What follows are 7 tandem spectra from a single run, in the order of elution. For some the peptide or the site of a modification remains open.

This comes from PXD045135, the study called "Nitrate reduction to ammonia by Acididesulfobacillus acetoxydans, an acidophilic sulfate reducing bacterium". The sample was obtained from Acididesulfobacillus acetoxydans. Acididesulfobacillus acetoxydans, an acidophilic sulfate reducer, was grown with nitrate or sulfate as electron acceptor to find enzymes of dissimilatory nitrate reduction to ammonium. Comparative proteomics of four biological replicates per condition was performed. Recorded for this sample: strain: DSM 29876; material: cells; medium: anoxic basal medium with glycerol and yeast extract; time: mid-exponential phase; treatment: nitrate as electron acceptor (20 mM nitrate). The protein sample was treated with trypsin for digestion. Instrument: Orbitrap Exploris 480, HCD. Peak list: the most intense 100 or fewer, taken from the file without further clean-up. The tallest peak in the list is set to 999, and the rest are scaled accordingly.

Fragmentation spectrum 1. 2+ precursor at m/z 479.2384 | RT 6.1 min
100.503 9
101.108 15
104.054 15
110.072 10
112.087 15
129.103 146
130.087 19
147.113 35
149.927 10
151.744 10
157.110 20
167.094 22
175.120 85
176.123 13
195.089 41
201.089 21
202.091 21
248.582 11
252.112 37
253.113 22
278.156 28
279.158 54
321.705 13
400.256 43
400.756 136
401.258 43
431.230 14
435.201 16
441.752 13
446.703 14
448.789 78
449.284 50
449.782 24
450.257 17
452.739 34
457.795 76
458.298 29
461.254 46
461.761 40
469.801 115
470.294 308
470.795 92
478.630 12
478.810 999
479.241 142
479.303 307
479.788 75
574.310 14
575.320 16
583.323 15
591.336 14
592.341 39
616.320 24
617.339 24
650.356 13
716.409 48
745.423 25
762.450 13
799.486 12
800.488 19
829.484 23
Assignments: -
Suggested sequence: unidentified

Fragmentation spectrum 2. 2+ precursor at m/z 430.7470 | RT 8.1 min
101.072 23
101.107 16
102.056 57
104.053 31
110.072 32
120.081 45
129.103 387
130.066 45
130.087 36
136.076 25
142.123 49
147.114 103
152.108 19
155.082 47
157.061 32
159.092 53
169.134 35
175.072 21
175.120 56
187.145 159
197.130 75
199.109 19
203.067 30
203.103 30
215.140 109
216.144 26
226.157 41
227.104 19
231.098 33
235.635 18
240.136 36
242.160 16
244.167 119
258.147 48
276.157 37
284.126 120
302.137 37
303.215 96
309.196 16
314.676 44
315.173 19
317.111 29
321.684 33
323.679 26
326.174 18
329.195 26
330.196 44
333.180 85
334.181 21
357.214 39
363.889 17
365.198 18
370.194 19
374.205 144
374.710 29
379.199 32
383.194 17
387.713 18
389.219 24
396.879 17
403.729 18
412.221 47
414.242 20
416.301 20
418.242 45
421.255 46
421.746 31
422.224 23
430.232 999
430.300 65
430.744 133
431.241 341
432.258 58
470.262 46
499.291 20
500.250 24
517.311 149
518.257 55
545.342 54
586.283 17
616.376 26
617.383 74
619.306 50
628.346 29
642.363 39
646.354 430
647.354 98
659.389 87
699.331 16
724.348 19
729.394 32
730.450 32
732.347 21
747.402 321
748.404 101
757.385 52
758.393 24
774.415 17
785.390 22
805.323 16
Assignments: -
Suggested sequence: unidentified

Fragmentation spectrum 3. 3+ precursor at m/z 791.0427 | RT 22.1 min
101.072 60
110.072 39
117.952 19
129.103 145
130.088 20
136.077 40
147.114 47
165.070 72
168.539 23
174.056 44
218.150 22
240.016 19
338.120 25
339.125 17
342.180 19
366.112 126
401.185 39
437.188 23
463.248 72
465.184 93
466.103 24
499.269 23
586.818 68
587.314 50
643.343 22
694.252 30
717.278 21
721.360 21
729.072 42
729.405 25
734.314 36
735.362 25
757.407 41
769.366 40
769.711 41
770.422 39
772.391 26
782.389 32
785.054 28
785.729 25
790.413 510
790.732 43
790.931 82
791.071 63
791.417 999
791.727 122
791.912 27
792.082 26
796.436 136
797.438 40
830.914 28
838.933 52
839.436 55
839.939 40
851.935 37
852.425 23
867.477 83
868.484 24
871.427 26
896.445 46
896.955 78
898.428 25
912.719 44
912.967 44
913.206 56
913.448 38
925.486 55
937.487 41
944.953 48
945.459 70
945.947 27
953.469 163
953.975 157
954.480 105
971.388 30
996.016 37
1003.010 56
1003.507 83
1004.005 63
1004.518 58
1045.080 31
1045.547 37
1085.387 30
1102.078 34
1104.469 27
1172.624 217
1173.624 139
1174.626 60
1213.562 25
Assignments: -
Suggested sequence: no reliable match

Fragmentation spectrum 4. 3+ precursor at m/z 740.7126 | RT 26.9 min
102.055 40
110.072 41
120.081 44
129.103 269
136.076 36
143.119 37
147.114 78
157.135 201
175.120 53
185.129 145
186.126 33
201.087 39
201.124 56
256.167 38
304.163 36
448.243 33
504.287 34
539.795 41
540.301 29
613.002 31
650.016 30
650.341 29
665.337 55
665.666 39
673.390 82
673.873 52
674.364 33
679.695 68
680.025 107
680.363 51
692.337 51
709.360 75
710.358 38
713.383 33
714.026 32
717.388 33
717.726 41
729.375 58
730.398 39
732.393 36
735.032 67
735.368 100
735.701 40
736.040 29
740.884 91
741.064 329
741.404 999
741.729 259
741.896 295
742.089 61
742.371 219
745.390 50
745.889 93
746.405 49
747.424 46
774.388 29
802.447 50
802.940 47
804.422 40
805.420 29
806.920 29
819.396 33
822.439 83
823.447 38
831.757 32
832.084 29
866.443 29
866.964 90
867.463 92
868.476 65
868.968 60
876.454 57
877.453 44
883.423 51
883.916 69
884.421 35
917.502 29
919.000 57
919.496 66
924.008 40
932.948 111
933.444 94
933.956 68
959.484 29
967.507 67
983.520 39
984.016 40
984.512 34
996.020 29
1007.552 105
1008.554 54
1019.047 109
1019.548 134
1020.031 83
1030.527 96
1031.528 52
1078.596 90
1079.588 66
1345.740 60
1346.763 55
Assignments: -
Suggested sequence: unassigned
Part of the spectrum fits: ALAETKDFPGIAGKINFTAEK [z=3] - y_1 147.11, b_2 185.13, b_3 256.17, y_4 448.24, b_7 729.38, y_7 822.44, y_9 1007.55, b_10 1030.53, y_10 1078.60, y_13 1345.74

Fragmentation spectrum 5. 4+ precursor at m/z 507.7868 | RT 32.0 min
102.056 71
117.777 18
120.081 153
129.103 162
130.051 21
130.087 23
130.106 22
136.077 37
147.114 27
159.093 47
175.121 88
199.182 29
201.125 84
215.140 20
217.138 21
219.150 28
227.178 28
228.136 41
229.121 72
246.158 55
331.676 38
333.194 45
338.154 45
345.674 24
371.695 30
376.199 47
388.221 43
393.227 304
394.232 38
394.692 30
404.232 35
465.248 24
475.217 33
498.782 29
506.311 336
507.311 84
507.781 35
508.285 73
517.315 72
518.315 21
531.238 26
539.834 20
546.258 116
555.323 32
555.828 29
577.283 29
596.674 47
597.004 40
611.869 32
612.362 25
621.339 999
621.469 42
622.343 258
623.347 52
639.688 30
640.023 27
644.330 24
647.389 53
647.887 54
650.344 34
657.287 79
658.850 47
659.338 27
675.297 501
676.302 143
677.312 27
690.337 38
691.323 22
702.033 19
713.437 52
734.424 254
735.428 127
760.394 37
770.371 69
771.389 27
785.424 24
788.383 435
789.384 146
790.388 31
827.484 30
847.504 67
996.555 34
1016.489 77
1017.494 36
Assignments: -
Suggested sequence: no reliable match
Part of the spectrum fits: SGKSDAELLDIFAR [z=3] - y_1 175.12, y_2 246.16, y_3 393.23, b_5 475.22, y_4 506.31, y_5 621.34, b_7 675.30, y_6 734.42, b_8 788.38, y_7 847.50, b_10 1016.49

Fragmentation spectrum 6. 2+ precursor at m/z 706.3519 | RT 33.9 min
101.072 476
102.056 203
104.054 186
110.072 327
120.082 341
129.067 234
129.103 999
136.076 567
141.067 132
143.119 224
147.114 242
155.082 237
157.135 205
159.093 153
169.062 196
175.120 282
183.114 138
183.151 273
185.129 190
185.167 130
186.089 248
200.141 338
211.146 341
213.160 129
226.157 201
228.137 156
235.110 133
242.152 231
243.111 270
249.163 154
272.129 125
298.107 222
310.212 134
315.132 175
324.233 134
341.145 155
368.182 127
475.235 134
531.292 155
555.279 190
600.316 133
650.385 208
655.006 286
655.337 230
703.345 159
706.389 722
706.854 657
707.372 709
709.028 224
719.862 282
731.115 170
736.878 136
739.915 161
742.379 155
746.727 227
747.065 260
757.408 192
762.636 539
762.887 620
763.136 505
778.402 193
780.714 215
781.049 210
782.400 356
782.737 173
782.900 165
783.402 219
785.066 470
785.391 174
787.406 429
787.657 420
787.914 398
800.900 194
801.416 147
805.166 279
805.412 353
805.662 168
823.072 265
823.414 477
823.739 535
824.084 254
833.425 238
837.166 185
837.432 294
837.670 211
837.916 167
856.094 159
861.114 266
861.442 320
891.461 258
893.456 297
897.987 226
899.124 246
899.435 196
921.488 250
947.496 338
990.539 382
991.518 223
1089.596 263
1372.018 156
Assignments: -
Suggested sequence: no reliable match

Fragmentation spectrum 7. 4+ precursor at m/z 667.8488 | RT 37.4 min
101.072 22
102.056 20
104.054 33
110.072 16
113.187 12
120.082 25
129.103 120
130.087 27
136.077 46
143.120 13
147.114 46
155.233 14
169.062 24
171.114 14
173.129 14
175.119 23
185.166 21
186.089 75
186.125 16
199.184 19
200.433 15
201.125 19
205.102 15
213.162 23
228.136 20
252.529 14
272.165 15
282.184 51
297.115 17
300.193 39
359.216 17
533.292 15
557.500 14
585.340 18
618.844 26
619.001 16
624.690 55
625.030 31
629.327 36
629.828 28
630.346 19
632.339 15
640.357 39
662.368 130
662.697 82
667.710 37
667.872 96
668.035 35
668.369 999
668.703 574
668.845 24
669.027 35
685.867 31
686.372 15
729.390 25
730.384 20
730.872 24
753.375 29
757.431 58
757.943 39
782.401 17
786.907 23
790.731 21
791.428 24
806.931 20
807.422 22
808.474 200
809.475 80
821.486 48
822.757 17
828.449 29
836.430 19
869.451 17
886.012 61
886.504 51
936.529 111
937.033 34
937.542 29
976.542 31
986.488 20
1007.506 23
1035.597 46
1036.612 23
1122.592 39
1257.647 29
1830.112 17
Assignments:
* 101.07 = imm(Q)
* 102.06 = imm(E)
* 104.05 = imm(M)
* 120.08 = imm(F)
* 129.10 = y_1-H2O
* 130.09 = y_1-NH3
* 147.11 = y_1
* 169.06 = b_2-NH3
* 186.09 = b_2
* 629.33 = y_10²⁺
* 629.83 = y_10²⁺ 13C
* 685.87 = y_11²⁺
* 686.37 = y_11²⁺ 13C
* 790.73 = y_20³⁺
* 806.93 = y_13²⁺
* 828.45 = y_21³⁺
* 986.49 = y_7
* 1007.51 = y_17²⁺
* 1122.59 = b_20-H2O²⁺
* 1257.65 = y_10
Suggested sequence: GQILDKGMVNNQLSALFFREMEK, highly likely, 90%
Modified residues: none
Calculated mass: 2667.3513 Da
Explained intensity: 15%
From protein: Phosphoribosylaminoimidazole-succinocarboxamide synthase (purC, A0A8S0W7N9)